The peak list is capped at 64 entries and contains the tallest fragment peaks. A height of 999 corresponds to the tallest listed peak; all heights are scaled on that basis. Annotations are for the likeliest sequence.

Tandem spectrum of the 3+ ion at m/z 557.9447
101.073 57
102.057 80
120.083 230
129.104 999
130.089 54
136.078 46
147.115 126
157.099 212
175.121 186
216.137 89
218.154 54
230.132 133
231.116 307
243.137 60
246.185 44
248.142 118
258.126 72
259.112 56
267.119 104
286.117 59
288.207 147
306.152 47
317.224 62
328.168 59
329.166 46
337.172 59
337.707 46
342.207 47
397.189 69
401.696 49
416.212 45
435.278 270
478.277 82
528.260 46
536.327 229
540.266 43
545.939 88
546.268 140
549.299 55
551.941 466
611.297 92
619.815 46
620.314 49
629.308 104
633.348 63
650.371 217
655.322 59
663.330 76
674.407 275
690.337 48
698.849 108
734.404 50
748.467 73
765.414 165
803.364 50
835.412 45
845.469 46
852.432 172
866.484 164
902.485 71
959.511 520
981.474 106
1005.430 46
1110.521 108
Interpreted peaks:
a1	101.073
E immonium	102.057
F immonium	120.083
y1	175.121
a2	248.142
b2-18	258.126
b2-17	259.112
y2	288.207
b3-18	329.166
b6-18^2	337.172
b7-18^2	401.696
y3	435.278
y4	536.327
precursor-18^3	551.941
y10-17^2	611.297
y10^2	619.815
y10^2 13C	620.314
y5-17	633.348
y5	650.371
y11^2	663.330
y12-17^2	690.337
y12^2	698.849
b7-17	803.364
y7-17	835.412
y7	852.432
y8	981.474
b9-17	1005.430
y9	1110.521
Match: QFASKEESDNTFLR
Confidence: very strong
Modifications: none; Elemental formula: C72H110N20O26; Error: +13.3 ppm; Bond coverage: 11 of 13; Precursor neutral mass: 1670.812 Da; Stretches of unproven order: Q1-F2, S8-D9
Looks chimeric with: GVGGGNPVTMVK, 2+, precursor 558.31. Ions: y1 147.115, b2 157.099, y2 246.185, b5 328.168, y4 478.277, y8 845.469, y9 902.485, y10 959.511

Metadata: Sample details: material: bacterial cells; medium: meat simulation medium; time: exponential growth phase. Digest: trypsin. The spectra come from Q Exactive HF-X, and fragmentation was by HCD.